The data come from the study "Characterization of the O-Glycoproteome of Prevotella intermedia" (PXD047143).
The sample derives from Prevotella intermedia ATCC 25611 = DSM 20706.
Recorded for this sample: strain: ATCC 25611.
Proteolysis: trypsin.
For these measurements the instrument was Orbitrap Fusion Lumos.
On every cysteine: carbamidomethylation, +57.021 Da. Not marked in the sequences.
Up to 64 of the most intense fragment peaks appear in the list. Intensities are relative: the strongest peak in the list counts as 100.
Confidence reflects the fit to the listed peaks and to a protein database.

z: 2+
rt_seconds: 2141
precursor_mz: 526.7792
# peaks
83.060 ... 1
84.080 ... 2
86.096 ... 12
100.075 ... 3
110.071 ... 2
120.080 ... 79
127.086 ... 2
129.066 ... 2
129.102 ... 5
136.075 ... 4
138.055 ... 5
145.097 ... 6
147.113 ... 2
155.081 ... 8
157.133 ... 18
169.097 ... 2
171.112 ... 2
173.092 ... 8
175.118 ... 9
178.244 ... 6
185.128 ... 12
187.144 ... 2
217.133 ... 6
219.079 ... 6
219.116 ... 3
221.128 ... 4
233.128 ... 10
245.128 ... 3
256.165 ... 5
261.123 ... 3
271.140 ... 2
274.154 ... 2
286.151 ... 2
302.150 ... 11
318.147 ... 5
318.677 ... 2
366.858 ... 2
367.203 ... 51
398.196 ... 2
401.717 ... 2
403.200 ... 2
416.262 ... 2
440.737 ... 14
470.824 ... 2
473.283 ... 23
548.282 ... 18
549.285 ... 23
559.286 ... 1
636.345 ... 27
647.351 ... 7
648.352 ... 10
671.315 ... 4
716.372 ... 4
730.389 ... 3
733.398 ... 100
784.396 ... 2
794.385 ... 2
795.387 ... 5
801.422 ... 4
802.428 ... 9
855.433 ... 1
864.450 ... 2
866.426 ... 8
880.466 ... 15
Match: ATFPYGLQR - very strong
Modifications: none | Calculated mass: 1051.5451 Da | Error: -1.2 ppm | Share of listed intensity explained: 68% | Order taken from the database: A1-T2, L7-Q8
Fragment annotation:
  86.096 immonium L/I
  120.080 immonium F
  136.075 immonium Y
  145.097 a2
  155.081 b2-18
  171.112 GL internal
  173.092 b2
  175.118 y1
  217.133 FP-28 internal
  233.128 PY-28 internal
  245.128 FP internal
  261.123 PY internal
  286.151 y2-17
  302.150 b3-18
  318.147 PYG internal
  318.677 y5^2
  367.203 y6^2
  416.262 y3
  440.737 y7^2
  473.283 y4
  559.286 PYGLQ internal
  636.345 y5
  716.372 y6-17
  733.398 y6
  880.466 y7
Probable co-eluting peptide: ALAM[+15.9949]VPFER (2+), giving b2 185.128, b3 256.165, b4 403.200, y4 548.282, y5 647.351, y6 794.385